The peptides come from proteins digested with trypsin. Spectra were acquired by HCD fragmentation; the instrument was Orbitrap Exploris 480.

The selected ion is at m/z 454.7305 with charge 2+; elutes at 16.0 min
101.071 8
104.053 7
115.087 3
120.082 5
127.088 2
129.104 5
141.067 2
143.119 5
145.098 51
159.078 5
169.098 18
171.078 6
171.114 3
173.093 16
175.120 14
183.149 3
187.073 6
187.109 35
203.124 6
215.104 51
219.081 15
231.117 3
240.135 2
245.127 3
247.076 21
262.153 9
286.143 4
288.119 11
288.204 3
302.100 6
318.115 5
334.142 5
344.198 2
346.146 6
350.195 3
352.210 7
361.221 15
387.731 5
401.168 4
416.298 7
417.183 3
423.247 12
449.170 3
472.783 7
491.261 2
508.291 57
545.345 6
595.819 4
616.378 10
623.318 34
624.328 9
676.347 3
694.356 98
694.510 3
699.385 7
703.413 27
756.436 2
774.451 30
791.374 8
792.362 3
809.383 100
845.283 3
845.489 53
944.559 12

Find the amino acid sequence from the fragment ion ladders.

From precursor m/z 454.7305 and charge 2+, the neutral mass comes to 907.446 Da.

y fragments, read from the C-terminus, starting with one water and one proton (19.018):
y1 175.120: +156.102 = R
y2 262.153: +87.033 = S
y3 361.221: +99.068 = V
y4 508.291: +147.070 = F
y5 623.318: +115.027 = D
y6 694.356: +71.038 = A
y7 809.383: +115.027 = D
Intact peptide (MH+) less the final y ion: 99.07 = V

We read the b series from the N-terminus, starting from a proton (1.007):
b2 215.104: +214.097 = a gap that may be D + V (this step gives no order)
b3 286.143: +71.039 = A
b4 401.168: +115.025 = D

Peptide matched to the spectrum: VDADFVSR, computed mass 907.440 Da.

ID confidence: confident, 99%
Fragment ions:
| m/z | ion |
|---|---|
| 809.383 | y7 |
| 694.356 | y6 |
| 508.291 | y4 |
| 215.104 | b2 |
| 187.109 | a2 |
| 623.318 | y5 |
| 361.221 | y3 |
| 175.120 | y1 |
| 262.153 | y2 |
| 791.374 | y7-H2O |
| 302.100 | internal DAD |
| 187.073 | internal DA |
| 334.142 | internal ADF |
| 159.078 | internal DA-CO |
| 120.082 | immonium F |
| 401.168 | b4 |
| 286.143 | b3 |
| 245.127 | y2-NH3 |
| 792.362 | y7-NH3 |
| 676.347 | y6-H2O |
| 449.170 | internal DADF |
| 344.198 | y3-NH3 |
| 491.261 | y4-NH3 |
Further peaks fit a co-eluting peptide: TADMVAASAEKIR (3+, m/z 454.91): b2 173.093, b3 288.119, y2 288.204, y3 416.298, y4 545.345, y5 616.378, y6 703.413, y7 774.451, y8 845.489, y9 944.559